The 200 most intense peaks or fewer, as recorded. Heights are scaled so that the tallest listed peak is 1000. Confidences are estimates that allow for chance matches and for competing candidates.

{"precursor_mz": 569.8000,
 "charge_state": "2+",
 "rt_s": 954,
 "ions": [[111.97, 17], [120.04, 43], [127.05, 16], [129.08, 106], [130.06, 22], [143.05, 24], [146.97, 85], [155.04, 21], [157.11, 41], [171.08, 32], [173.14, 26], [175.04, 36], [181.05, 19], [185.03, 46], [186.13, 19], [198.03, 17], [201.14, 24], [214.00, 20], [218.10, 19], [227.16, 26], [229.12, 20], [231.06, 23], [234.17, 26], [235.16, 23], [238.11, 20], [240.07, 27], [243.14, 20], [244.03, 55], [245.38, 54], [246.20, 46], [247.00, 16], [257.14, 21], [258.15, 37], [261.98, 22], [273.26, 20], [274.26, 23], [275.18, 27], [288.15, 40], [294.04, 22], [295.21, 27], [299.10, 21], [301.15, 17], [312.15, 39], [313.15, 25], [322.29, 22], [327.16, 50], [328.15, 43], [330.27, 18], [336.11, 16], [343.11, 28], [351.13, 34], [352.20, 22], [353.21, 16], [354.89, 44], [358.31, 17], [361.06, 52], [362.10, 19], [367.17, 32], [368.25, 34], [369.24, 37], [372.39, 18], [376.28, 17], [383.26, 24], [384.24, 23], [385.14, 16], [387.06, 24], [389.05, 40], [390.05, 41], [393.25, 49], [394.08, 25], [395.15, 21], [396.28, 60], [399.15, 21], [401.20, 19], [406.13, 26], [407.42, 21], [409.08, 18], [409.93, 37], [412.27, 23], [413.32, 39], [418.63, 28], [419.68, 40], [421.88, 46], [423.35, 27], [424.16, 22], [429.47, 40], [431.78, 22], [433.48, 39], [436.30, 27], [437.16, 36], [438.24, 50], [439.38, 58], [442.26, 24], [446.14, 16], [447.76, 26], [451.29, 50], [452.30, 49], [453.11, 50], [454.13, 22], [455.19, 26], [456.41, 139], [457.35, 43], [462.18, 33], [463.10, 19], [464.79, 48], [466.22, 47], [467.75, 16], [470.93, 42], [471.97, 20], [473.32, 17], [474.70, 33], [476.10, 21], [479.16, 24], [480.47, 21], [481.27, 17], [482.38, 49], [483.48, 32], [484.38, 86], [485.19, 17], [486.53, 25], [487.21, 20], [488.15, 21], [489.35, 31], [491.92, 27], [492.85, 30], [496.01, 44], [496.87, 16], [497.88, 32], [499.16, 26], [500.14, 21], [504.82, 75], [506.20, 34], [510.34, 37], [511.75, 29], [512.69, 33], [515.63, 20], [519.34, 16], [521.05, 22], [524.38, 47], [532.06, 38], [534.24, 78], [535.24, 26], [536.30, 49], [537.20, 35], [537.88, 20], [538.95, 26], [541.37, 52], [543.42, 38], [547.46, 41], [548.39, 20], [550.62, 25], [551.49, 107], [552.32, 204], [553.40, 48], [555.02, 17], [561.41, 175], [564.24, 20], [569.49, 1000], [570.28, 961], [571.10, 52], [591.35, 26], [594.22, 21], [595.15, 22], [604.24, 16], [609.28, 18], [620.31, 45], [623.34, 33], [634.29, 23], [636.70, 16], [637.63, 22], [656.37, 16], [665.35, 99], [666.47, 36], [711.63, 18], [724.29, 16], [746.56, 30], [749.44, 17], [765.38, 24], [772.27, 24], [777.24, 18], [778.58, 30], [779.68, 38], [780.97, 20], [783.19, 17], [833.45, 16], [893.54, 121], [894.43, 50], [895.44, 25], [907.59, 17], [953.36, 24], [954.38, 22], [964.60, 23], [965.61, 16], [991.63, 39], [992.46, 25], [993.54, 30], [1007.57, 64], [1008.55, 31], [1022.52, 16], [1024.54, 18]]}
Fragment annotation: y1 = 146.97, y2 = 275.18, y4 = 552.32, y5 = 665.35, y7 = 893.54, y8 = 1007.57, b3 = 361.06, y1-H2O = 129.08, y2-H2O = 257.14, b3-H2O = 343.11, a2 = 218.10, a4 = 446.14, y4+i = 553.40, y5+i = 666.47, y7+i = 894.43, y8+i = 1008.55
Rank 1: MNDLLYNKK - 99%
Mods: none
Calculated monoisotopic mass: 1137.5852 Da
Error: +0.2 ppm
Bond coverage: 7 of 8
Species: Ruminiclostridium cellulolyticum
Observed mass: 1137.585 Da

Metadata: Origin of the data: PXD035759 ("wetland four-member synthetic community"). Conditions of this sample: organism: Ruminiclostridium cellulolyticum + Desulfovibrio vulgaris + Methanospirillum hungatei + Methanosaeta concilii; strain: H10 + Hildenborough + JF-1 + GP6; material: cells (quad-culture cell pellet); medium: modified VM medium with 10 g/L cellulose. Cleaved with trypsin. The spectra come from LTQ Orbitrap Elite, and fragmentation was by HCD. MS2 resolution: low (0.5 m/z tolerance).